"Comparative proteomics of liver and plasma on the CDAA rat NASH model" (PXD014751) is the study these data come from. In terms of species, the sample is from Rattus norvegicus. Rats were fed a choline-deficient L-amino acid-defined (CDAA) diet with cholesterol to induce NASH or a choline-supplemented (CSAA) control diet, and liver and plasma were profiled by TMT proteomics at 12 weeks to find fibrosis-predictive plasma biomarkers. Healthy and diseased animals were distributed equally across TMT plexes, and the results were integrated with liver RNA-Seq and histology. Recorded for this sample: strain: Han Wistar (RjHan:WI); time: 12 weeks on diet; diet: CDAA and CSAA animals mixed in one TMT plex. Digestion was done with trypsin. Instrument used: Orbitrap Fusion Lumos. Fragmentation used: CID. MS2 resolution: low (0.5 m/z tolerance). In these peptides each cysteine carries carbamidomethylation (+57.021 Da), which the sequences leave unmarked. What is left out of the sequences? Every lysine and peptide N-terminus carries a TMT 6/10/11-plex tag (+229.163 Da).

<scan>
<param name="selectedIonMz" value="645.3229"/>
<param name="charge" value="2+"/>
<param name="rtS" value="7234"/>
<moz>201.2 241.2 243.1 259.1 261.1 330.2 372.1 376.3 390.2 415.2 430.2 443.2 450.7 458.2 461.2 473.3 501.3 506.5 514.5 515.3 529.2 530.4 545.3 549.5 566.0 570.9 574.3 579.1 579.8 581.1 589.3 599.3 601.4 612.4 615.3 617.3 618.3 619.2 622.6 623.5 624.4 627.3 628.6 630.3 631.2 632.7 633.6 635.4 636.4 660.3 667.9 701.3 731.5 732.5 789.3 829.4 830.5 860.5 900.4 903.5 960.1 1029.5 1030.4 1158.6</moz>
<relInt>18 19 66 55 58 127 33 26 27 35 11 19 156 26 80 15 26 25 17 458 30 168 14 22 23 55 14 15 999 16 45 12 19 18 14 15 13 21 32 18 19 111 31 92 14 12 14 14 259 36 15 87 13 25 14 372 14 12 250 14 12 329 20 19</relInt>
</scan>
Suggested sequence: AEAEAQAEEL
P(correct): 0.99
Modifications: only the fixed ones; Precursor error: -2.9 ppm; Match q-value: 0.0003; From protein: Pyruvate carboxylase, mitochondrial (Pc, P52873); Residues: 929-938; Neutral mass: 1288.631 Da; Peptide ends: one end was not made by the enzyme; Order not shown by the fragments: A1-A3, E9-L10
Peak assignments: {"243.1": "y2-H2O+", "261.1": "y2+", "372.1": "y3-H2O+", "390.2": "y3+", "461.2": "y4+", "501.3": "b3+", "589.3": "y5+", "630.3": "b4+", "631.2": "b4+ isotope", "636.4": "parent-H2O++", "660.3": "y6+", "701.3": "b5+", "829.4": "b6+", "830.5": "b6+ isotope", "900.4": "b7+", "1029.5": "b8+", "1030.4": "b8+ isotope"}